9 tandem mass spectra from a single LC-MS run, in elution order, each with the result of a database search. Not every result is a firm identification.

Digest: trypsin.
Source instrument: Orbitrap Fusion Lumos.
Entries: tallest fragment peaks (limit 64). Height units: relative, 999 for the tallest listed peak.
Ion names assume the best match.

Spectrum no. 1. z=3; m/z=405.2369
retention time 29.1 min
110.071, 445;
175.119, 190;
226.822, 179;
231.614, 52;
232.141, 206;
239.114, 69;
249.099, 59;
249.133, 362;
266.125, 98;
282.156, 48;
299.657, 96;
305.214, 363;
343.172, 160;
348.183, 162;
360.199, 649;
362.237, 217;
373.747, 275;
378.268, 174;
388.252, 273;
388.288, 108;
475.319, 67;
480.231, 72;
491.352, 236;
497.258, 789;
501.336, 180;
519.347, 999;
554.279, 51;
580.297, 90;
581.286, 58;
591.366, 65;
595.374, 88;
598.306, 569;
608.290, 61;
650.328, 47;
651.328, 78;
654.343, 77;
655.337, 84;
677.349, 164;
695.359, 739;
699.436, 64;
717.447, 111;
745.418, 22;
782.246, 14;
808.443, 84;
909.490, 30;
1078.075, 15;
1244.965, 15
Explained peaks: 110.071 [imm(H)], 175.119 [y1], 232.141 [y2], 249.133 [y5^2+], 266.125 [internal AGH], 305.214 [whole tag], 362.237 [b1], 480.231 [y5-17], 497.258 [y5], 699.436 [b4-18], 717.447 [b4]
Hits:
- [TMTpro]-GEIIAGHGR (0.35)

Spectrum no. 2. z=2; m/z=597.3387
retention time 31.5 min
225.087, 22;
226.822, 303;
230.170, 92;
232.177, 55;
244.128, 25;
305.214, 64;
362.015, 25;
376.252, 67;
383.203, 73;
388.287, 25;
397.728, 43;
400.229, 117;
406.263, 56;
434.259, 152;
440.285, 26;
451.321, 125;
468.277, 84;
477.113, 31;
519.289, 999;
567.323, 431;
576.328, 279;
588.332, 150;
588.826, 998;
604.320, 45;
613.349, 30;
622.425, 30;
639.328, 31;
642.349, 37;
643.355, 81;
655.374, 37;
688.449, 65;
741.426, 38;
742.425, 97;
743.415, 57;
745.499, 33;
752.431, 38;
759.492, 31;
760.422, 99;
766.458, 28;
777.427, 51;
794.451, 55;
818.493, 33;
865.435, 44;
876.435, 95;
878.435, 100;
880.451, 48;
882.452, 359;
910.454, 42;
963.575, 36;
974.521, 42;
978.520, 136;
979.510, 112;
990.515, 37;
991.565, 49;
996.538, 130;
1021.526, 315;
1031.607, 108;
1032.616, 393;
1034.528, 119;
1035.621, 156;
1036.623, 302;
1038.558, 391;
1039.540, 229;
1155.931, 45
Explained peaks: none made
Hits: unknown

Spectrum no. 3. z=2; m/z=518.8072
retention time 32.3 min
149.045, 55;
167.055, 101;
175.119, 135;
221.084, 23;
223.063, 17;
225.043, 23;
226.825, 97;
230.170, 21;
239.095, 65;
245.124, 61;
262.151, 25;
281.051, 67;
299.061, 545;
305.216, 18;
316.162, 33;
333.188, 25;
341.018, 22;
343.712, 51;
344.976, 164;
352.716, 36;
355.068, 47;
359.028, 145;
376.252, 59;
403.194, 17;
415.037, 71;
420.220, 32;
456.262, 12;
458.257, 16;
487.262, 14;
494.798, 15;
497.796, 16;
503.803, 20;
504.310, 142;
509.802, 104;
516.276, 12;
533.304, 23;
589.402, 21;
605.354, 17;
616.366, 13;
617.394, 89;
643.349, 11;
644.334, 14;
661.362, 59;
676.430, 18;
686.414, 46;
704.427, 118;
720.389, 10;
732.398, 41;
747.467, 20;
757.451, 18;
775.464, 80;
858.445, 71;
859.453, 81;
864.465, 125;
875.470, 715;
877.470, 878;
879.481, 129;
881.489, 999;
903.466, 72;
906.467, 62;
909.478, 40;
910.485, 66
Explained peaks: 175.119 [y1], 245.124 [y2-17], 262.151 [y2], 305.216 [whole tag], 316.162 [y3-17], 333.188 [y3], 376.252 [b1], 403.194 [y4-17], 420.220 [y4], 504.310 [b2], 509.802 [prec-18^2+], 516.276 [y5-17], 533.304 [y5], 589.402 [a3], 617.394 [b3], 643.349 [y6-18], 644.334 [y6-17], 661.362 [y6], 676.430 [a4], 686.414 [b4-18], 704.427 [b4], 747.467 [a5], 757.451 [b5-18], 775.464 [b5]
Hits:
- [TMTpro]-AQLSASR (0.95)
Mass error: +0.1 ppm
Explained intensity: 19%
Stretches of unproven order: none

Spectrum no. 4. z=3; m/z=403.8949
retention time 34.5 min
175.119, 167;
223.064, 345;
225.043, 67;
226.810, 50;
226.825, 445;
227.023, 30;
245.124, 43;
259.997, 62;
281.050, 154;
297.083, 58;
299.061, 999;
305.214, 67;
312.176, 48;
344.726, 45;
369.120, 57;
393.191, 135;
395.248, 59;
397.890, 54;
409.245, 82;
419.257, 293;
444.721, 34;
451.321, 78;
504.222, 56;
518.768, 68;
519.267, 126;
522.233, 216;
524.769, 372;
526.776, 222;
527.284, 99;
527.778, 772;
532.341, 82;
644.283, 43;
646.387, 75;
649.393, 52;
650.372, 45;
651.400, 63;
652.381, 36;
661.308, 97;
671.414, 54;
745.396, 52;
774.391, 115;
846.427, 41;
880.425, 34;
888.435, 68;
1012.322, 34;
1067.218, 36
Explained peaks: 175.119 [y1], 245.124 [y2-17], 305.214 [whole tag], 344.726 [b3^2+], 393.191 [y3], 397.890 [prec-18^3+], 409.245 [b4^2+], 419.257 [b1], 504.222 [y4-18], 522.233 [y4], 532.341 [b2], 661.308 [y5-17], 671.414 [b3-17], 774.391 [y6-17]
Hits:
- [TMTpro]-NLREMSR (0.85)
Mass error: +0.7 ppm
Explained intensity: 24%
Stretches of unproven order: M5-S6

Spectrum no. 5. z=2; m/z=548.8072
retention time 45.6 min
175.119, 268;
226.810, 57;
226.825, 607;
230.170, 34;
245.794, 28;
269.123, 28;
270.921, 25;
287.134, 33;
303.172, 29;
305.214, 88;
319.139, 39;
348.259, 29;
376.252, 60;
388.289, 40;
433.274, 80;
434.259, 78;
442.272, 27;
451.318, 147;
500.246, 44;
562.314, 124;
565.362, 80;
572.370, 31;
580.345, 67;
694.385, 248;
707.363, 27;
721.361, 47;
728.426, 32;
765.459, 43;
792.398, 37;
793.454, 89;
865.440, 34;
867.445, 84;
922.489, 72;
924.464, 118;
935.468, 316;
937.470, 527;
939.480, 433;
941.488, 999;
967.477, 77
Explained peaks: 175.119 [y1], 287.134 [y2-17], 305.214 [whole tag], 348.259 [a1], 376.252 [b1], 433.274 [b2], 500.246 [y4-17], 580.345 [b3], 694.385 [b4], 721.361 [y6], 765.459 [a5], 793.454 [b5], 922.489 [b6]
Hits:
- [TMTpro]-AGFNVER (0.85)
Mass error: +0.1 ppm
Explained intensity: 22%
Stretches of unproven order: none

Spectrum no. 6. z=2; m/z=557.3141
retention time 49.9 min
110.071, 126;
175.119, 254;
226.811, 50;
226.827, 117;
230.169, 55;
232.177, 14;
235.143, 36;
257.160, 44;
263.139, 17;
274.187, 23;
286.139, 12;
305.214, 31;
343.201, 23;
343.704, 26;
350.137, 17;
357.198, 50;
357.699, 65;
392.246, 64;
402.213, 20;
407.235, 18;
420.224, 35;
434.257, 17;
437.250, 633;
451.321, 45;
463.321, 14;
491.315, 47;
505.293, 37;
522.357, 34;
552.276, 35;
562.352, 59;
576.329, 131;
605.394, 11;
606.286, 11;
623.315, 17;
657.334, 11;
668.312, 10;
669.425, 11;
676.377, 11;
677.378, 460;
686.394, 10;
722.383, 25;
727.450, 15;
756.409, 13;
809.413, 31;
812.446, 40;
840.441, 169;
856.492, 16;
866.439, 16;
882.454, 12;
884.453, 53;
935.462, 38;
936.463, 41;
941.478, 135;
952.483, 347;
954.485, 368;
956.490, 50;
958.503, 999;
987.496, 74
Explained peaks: 175.119 [y1], 257.160 [y2-17], 274.187 [y2], 286.139 [internal VAD], 305.214 [whole tag], 350.137 [internal ADY], 392.246 [b1], 420.224 [y3-17], 437.250 [y3], 463.321 [a2], 491.315 [b2], 552.276 [y4], 562.352 [b3], 606.286 [y5-17], 623.315 [y5], 677.378 [b4], 722.383 [y6], 812.446 [a5], 840.441 [b5]
Hits:
- [TMTpro]-SVADYVR (0.95)
Mass error: -1.3 ppm
Explained intensity: 39%
Stretches of unproven order: none

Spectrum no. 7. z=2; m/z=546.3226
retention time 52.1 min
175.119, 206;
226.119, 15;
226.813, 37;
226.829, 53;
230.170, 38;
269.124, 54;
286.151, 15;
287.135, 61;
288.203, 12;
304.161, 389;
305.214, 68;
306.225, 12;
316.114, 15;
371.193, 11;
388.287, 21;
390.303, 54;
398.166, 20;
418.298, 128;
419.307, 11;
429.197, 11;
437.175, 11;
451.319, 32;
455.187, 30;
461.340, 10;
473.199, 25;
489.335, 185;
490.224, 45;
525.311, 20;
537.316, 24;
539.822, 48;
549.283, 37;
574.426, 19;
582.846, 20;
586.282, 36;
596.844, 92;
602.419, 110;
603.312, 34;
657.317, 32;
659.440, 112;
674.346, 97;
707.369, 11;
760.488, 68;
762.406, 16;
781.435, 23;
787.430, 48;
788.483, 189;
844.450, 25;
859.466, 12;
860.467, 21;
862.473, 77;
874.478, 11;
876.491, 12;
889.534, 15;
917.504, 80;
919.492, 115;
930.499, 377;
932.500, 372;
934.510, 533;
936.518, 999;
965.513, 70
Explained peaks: 175.119 [y1], 286.151 [y2-18], 287.135 [y2-17], 304.161 [y2], 305.214 [whole tag], 316.114 [internal GEE], 371.193 [internal ALGE], 390.303 [a1], 418.298 [b1], 429.197 [internal LGEE], 461.340 [a2], 473.199 [y4-17], 489.335 [b2], 490.224 [y4], 537.316 [prec-18^2+], 574.426 [a3], 586.282 [y5-17], 602.419 [b3], 603.312 [y5], 657.317 [y6-17], 659.440 [b4], 674.346 [y6], 760.488 [a5], 788.483 [b5]
Hits:
- [TMTpro]-LALGEER (0.85)
- [TMTpro]-LAIGEER (0.05)
Mass error: -0.1 ppm
Explained intensity: 37%
Stretches of unproven order: none

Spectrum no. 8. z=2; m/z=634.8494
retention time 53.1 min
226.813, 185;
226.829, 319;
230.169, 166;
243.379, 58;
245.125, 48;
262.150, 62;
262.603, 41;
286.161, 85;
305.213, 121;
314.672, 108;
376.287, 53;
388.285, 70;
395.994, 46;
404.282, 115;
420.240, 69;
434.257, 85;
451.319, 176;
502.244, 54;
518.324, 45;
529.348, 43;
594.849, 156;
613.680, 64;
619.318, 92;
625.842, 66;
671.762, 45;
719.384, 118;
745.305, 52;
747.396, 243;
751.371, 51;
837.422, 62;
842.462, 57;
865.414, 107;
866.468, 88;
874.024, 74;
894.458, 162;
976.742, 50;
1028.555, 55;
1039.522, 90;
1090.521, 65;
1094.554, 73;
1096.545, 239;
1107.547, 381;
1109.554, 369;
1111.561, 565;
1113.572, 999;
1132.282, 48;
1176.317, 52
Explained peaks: 245.125 [y2-17], 262.150 [y2], 305.213 [whole tag], 376.287 [a1], 404.282 [b1], 518.324 [b2], 619.318 [y5-17], 625.842 [prec-18^2+], 747.396 [b4], 751.371 [y6], 865.414 [y7], 866.468 [a5], 894.458 [b5]
Hits:
- [TMTpro]-VNDNFISR (0.75)

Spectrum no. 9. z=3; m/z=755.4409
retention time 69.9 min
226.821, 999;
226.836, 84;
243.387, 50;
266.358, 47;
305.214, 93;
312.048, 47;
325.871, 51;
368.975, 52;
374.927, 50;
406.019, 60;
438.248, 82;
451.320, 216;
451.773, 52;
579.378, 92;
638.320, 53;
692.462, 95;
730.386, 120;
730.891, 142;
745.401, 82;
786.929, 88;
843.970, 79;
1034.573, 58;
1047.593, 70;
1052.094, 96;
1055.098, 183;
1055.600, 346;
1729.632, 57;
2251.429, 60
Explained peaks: 305.214 [whole tag], 451.320 [y1], 451.773 [b5^2+], 579.378 [y2], 692.462 [y3], 730.386 [b10^2+], 730.891 [b10^2+ 13C], 786.929 [b11^2+]
Hits:
- [TMTpro]-QLAERDEELAILQK[TMTpro] (0.90)
Mass error: -1.1 ppm
Explained intensity: 26%
Stretches of unproven order: Q1-R5, D6-A10